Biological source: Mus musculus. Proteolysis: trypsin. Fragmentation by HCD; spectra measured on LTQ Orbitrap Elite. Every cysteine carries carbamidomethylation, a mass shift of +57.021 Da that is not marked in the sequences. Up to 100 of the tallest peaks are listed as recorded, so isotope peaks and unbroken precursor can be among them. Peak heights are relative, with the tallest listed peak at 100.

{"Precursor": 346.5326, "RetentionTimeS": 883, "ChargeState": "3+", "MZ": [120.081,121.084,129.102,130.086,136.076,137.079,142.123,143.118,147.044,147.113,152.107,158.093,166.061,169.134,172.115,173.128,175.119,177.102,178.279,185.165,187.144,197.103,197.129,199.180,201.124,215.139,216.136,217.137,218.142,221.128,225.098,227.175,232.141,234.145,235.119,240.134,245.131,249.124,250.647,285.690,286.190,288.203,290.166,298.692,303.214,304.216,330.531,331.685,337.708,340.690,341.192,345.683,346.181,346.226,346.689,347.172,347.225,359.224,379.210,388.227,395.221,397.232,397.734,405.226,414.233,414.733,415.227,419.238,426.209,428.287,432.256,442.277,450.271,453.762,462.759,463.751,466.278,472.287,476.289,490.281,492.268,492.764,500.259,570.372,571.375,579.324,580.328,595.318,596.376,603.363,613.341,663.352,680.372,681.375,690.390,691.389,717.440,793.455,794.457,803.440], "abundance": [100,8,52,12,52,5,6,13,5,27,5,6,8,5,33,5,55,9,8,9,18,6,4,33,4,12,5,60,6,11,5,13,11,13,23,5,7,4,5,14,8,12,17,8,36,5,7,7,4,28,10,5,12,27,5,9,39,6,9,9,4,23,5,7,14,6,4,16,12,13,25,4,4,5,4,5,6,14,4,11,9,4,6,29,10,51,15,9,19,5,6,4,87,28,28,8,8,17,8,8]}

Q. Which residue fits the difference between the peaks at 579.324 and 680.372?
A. Between the peaks lies a gap of 101.048, matching threonine (T), for which the residue mass is 101.048.

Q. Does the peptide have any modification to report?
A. No, nothing to report.

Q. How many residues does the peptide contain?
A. Number of residues: 8.

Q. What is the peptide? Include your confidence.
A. MILTFEKR [confident, 99%]

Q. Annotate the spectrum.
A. [(120.081, "immonium F"), (121.084, "immonium F M+1"), (158.093, "y1-NH3+"), (175.119, "y1+"), (217.137, "a2+"), (218.142, "a2+ M+1"), (245.131, "b2+"), (290.166, "y4++"), (303.214, "y2+"), (304.216, "y2+ M+1"), (331.685, "y5-H2O++"), (340.690, "y5++"), (341.192, "y5++ M+1"), (388.227, "y6-H2O++"), (397.232, "y6++"), (397.734, "y6++ M+1"), (415.227, "y3-NH3+"), (432.256, "y3+"), (579.324, "y4+"), (580.328, "y4+ M+1"), (663.352, "y5-NH3+"), (680.372, "y5+"), (681.375, "y5+ M+1"), (793.455, "y6+"), (794.457, "y6+ M+1")]

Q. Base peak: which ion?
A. The annotation at m/z 120.081 is immonium F, which stands for the immonium ion of phenylalanine.

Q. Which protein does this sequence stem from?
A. Beta-catenin-like protein 1 (Ctnnbl1, Q9CWL8), residues 85 to 92.